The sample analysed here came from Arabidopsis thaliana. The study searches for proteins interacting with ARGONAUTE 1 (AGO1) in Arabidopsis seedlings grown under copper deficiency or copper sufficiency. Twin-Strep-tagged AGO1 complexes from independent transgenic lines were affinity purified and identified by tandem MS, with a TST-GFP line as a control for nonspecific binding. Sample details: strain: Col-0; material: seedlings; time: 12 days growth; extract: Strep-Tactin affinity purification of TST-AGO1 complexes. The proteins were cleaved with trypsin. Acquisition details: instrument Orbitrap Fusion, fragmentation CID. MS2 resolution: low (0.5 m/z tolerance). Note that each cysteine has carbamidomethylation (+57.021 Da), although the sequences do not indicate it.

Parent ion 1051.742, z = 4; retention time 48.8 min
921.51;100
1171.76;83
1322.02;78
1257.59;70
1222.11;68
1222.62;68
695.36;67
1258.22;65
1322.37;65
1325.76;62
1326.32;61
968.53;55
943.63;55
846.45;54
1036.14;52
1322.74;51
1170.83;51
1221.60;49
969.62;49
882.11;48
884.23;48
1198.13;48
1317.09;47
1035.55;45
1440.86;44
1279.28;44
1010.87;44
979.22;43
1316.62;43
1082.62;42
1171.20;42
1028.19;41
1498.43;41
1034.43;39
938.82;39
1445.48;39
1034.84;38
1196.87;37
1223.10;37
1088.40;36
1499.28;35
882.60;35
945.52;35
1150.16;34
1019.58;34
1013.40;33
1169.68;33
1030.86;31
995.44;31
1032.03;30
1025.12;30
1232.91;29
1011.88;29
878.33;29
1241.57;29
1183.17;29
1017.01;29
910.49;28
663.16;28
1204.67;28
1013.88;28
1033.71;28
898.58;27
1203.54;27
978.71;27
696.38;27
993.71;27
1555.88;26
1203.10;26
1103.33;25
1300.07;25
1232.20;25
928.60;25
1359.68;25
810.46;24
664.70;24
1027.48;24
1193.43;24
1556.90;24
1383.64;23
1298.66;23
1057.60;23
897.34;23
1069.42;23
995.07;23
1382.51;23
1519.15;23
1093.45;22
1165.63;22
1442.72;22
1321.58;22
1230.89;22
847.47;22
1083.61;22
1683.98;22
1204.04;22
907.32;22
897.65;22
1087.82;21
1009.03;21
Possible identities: {"KLENLESEILEQQHAGSIDNDVSVDDDKNASDYCQPK": "high, 99%"}
Calculated mass: 4202.9186 Da
Intensity explained: 26%
Stretches of unproven order: E3-L5, E6-E8, Q12-A15, S17-I18, D21-V22, S23-V24, D26-K28, Y33-K37
Ions assigned: 695.36 y5+, 810.46 y6+, 897.34 y7+, 968.53 y8+, 1082.62 y9+, 1440.86 y12+, 1555.88 y13+, 978.71 y17++, 1035.55 y18++, 1193.43 y21++, 1221.60 y22++, 1203.10 y32+++, 1322.02 y35+++, 1359.68 y36+++, 943.63 b8+, 1169.68 b10+, 1298.66 b11+, 882.11 b15++, 1010.87 b18++, 1232.20 b22++, 884.23 b24+++ or y24+++, 1325.76 y11+ or y24++, 696.38 y5+ isotope, 1083.61 y9+ isotope, 1556.90 y13+ isotope